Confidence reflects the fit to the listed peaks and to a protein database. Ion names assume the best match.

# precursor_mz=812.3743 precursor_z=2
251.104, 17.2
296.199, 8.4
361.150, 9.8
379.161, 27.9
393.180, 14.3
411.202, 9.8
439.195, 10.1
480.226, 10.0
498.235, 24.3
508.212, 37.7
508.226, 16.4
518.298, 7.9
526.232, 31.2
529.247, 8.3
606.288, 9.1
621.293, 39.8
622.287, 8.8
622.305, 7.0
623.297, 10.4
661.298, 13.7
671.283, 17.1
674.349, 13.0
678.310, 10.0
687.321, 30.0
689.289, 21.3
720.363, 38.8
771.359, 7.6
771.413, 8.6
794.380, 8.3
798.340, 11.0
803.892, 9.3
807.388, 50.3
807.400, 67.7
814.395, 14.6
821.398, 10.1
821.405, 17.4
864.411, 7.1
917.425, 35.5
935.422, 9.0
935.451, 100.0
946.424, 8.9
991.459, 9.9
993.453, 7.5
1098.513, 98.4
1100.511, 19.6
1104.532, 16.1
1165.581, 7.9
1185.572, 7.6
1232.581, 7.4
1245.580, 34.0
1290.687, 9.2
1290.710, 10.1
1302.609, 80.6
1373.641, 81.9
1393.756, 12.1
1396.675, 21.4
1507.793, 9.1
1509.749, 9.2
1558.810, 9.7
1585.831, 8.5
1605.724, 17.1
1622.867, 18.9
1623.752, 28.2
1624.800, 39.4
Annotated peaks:
251.10,b2
361.15,b4-H2O
379.16,b4
393.18,y3
439.20,int(FYQ)
498.24,a5
508.21,y4
508.23,b5-H2O
526.23,b5
621.29,y5
623.30,y10^2
661.30,a6
671.28,b6-H2O
678.31,y12-H2O^2
687.32,y12^2
689.29,b6
720.36,y6
807.39,y7
917.43,y8-H2O
935.45,y8
1098.51,y9
1245.58,y10
1302.61,y11
1373.64,y12
Leading candidate: SYAGFYQSVIDDMK
Conf.: 0.99
Other contenders: none
PTMs: none; Molecular formula: C73H106N16O24S; Theoretical neutral mass: 1622.7287 Da; Mass error: +3.3 ppm; Matched intensity: 62%; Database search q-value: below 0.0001; Neutral mass: 1622.734 Da

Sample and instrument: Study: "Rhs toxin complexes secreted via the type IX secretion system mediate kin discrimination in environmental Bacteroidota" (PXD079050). Material from Chryseobacterium nematophagum was analysed. Sample conditions: material: culture supernatant (secreted proteins); time: overnight culture; extract: TCA precipitation. The proteins were cleaved with trypsin. The experiment used timsTOF HT as its mass spectrometer.